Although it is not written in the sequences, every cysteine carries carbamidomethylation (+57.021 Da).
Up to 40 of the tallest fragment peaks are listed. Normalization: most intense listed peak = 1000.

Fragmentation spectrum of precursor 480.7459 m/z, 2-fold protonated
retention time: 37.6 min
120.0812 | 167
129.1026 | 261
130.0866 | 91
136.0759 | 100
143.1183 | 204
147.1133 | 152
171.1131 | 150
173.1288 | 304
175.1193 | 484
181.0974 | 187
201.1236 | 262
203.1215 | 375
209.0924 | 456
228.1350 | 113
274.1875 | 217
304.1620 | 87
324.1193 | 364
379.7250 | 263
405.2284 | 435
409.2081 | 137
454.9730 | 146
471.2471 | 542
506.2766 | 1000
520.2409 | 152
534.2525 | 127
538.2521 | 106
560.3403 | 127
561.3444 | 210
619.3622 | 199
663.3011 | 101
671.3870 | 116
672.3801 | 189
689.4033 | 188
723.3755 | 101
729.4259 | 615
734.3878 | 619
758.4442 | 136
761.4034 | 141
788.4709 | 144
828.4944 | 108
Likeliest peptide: Q[Deamidated]PDLTMVR
ID confidence: 0.99
Chemical formula: C40H69N11O14S | Calculated mass: 959.4746 Da | Mass error: +2.7 ppm | From protein: Gigaxonin (GAN, Q9H2C0) | Residues: 404-411 | Species: Homo sapiens | Neutral mass: 959.477 Da | Order taken from the database: Q1-P2
Peaks accounted for:
175.1193,y1
209.0924,b2-H2O
274.1875,y2
324.1193,b3-H2O
405.2284,y3
506.2766,y4
538.2521,b5-H2O
619.3622,y5
734.3878,y6

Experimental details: The sample is from Homo sapiens. Digest: trypsin. Fragmentation was carried out by HCD.